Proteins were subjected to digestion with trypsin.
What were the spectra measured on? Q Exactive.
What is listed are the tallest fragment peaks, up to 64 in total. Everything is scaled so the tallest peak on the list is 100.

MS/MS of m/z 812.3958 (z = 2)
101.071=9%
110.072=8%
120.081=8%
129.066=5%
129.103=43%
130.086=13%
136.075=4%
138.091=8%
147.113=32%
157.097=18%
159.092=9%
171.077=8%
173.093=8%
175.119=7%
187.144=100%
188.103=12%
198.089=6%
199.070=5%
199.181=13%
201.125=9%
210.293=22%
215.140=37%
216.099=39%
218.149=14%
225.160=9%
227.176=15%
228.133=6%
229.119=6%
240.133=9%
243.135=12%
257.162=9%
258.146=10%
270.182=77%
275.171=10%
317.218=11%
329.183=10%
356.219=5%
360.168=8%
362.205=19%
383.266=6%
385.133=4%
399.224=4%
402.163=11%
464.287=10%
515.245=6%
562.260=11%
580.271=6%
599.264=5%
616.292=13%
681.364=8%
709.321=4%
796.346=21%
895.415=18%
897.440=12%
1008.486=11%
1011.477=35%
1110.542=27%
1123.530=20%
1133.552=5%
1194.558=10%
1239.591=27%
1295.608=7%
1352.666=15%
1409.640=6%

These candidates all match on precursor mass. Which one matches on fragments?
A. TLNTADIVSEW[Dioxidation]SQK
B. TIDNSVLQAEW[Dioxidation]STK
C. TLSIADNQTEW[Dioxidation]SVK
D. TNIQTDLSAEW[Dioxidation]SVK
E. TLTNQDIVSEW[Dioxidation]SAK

The peptide is TLNTADIVSEW[Dioxidation]SQK (A). Matched fragment ions of the b and y series: 16 for A, 3 for B, 3 for C, 4 for D and 5 for E.

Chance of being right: 0.90
Explained peaks: imm Q 101.071, y1-H2O 129.103, y1-NH3 130.086, y1 147.113, imm W 159.092, a2 187.144, b2 215.140, y2-H2O 257.162, y2-NH3 258.146, y2 275.171, b3 329.183, y3 362.205, internal ADIV 399.224, internal NTAD 402.163, y9^2 562.260, y4 580.271, b6-NH3 599.264, b6 616.292, y5 709.321, y6 796.346, y7 895.415, y8 1008.486, y9 1123.530, y10 1194.558, y11 1295.608, y12 1409.640